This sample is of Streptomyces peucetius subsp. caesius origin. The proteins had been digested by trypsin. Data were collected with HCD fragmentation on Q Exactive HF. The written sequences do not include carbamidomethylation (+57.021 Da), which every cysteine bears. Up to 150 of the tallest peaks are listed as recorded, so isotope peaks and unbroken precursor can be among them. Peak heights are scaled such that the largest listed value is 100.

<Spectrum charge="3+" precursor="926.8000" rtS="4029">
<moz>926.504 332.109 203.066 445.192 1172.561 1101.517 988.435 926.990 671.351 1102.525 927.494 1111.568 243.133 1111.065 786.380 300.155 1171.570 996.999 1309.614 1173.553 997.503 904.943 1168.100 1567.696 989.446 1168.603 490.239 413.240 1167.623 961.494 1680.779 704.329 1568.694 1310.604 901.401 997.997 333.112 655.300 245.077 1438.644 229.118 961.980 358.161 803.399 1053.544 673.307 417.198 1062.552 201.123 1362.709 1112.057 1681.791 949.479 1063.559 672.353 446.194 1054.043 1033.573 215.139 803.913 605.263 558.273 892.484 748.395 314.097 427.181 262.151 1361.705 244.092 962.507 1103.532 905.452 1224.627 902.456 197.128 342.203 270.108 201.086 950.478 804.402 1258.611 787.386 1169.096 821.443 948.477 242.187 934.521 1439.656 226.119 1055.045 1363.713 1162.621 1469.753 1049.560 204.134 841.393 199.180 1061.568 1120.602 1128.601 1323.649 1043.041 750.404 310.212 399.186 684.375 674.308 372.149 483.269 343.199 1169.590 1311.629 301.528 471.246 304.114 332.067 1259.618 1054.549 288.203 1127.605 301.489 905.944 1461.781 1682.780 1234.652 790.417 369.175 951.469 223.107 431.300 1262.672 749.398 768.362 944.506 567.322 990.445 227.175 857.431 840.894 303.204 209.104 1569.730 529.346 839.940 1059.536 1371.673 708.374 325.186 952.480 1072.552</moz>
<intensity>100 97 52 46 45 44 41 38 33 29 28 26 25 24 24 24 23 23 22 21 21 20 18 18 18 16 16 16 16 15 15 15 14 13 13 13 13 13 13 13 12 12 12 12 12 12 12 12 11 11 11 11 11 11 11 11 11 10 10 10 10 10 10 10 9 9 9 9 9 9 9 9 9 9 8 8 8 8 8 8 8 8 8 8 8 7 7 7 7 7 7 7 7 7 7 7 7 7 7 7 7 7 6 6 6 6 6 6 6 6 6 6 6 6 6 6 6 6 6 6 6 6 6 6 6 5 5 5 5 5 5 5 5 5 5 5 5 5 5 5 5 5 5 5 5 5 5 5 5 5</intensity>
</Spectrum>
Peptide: SDELLDIALKLEEHALSDDYFVSR
Confidence: 99%
Precursor mass error: +0.8 ppm; Bonds covered: 19 of 23; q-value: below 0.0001; Measured neutral mass: 2777.378 Da; Stretches of unproven order: S1-D2, Y20-V22, S23-R24
Fragment annotation: 199.180 LL-CO internal, 201.123 LS internal, 203.066 b2+, 209.104 HA internal, 215.139 EL-CO internal, 227.175 LL internal, 229.118 LD internal, 242.187 LK internal, 243.133 EL internal, 245.077 DE internal, 262.151 y2+, 300.155 DIA internal, 304.114 a3+, 314.097 b3-H2O+, 332.109 b3+, 333.112 b3+ isotope, 342.203 LLD internal, 358.161 DEL internal, 413.240 LDIA internal, 417.198 a4+, 427.181 b4-H2O+, 445.192 b4+, 446.194 b4+ isotope, 471.246 DELL internal, 558.273 b5+, 655.300 y11++, 671.351 y5+, 672.353 y5+ isotope, 673.307 b6+, 674.308 b6+ isotope, 768.362 y6-H2O+, 786.380 b7+, 787.386 b7+ isotope, 803.913 b14++, 840.894 y14++, 841.393 y14++ isotope, 857.431 b8+, 901.401 y7+, 904.943 y15++, 905.452 y15++ isotope, 961.494 y16++, 988.435 y8+, 989.446 y8+ isotope, 990.445 y8+ 2nd isotope, 996.999 b18++, 997.503 b18++ isotope, 997.997 b18++ 2nd isotope, 1053.544 y18++, 1054.043 y18++ isotope, 1054.549 y18++ 2nd isotope, 1055.045 y18++ 3rd isotope, 1101.517 y9+, 1102.525 y9+ isotope, 1103.532 y9+ 2nd isotope, 1111.065 y19++, 1111.568 y19++ isotope, 1167.623 y20++, 1172.561 y10+, 1309.614 y11+, 1438.644 y12+, 1439.656 y12+ isotope, 1469.753 b13+, 1567.696 y13+, 1568.694 y13+ isotope, 1680.779 y14+, 1681.791 y14+ isotope, 1682.780 y14+ 2nd isotope